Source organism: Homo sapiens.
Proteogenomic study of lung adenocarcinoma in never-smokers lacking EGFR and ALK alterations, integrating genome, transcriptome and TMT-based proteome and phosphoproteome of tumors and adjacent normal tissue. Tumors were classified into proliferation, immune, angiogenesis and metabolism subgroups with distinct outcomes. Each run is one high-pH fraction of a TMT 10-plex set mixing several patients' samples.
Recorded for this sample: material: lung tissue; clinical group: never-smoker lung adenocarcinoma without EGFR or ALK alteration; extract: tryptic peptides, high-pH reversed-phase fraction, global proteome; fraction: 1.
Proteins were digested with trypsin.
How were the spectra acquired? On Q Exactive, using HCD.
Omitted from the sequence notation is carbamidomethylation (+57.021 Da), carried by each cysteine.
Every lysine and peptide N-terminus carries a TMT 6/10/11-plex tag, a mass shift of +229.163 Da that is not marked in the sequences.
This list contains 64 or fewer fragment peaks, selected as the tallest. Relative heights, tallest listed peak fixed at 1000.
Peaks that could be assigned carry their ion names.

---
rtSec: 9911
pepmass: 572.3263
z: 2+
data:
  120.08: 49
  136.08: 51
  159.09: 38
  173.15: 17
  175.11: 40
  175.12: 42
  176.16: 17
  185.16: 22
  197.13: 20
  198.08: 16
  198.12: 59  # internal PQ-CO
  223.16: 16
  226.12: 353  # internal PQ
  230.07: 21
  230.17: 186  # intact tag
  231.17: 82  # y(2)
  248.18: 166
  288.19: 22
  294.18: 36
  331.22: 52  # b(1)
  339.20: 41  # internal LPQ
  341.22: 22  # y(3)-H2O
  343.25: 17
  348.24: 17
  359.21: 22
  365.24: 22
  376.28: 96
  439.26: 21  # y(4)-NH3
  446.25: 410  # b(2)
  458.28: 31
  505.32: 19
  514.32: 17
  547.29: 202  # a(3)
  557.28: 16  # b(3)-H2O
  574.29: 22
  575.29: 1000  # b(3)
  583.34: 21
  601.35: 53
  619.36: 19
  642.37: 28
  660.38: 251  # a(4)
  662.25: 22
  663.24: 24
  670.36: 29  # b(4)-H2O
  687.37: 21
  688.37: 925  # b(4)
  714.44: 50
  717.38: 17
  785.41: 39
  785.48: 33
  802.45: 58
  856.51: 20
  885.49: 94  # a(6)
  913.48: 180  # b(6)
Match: TDELPQLV
Confidence: confident
Modified residues: only the fixed ones
Molecular formula: C48[13C]4H87N10[15N]O17
Theoretical neutral mass: 1142.6386 Da
Precursor mass error: -0.5 ppm
Cleavages seen: 5 of 7
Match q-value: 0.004
From protein: Fibronectin (FN1, P02751)
Location: 2082-2089
Taxon: Homo sapiens